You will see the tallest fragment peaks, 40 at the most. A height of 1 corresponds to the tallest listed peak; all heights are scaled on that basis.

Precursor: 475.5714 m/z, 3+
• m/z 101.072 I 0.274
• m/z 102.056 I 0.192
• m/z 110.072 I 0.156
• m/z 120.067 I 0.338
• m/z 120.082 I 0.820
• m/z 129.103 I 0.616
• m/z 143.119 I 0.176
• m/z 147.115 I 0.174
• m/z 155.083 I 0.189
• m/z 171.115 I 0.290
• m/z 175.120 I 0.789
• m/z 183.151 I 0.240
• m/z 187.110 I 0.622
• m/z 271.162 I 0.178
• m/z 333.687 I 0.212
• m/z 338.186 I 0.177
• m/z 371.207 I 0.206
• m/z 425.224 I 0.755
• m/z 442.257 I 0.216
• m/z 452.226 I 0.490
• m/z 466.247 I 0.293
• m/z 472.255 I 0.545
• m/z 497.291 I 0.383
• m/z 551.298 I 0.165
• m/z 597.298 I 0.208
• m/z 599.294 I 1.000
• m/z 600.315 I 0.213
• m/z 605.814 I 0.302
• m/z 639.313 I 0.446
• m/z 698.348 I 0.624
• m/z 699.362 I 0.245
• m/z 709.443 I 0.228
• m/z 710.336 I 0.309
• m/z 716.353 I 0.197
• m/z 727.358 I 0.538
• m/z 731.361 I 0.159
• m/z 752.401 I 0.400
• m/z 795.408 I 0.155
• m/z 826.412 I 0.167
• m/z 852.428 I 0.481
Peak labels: 175.120 is y1; 338.186 is y2; 452.226 is y3; 599.294 is y4; 727.358 is y5; 371.207 is b3; 472.255 is b4; 698.348 is b6; 826.412 is b7; 710.336 is y5-17; 597.298 is y9-17^2; 551.298 is b5-18; 187.110 is a2; 101.072 is Q immonium; 102.056 is E immonium; 120.082 is F immonium
ID: DVRTPEQFNYR (confidence 0.99)
Modified residues: none
Formula: C62H93N19O20
Error: +5.6 ppm
Backbone bonds with an ion: 7 of 10
Precursor neutral mass: 1423.692 Da

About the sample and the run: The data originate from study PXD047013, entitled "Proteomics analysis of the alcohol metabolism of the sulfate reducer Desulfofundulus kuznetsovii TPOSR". Species: Desulfofundulus sp. TPOSR. Sample details: strain: TPOSR (DSM 110707); genome: GCF_011393055.1; material: cells; treatment: methanol (20 mM) as electron donor; time: mid-exponential phase. The protein sample was treated with trypsin for digestion. Note that the data were acquired on Orbitrap Exploris 480 with HCD fragmentation.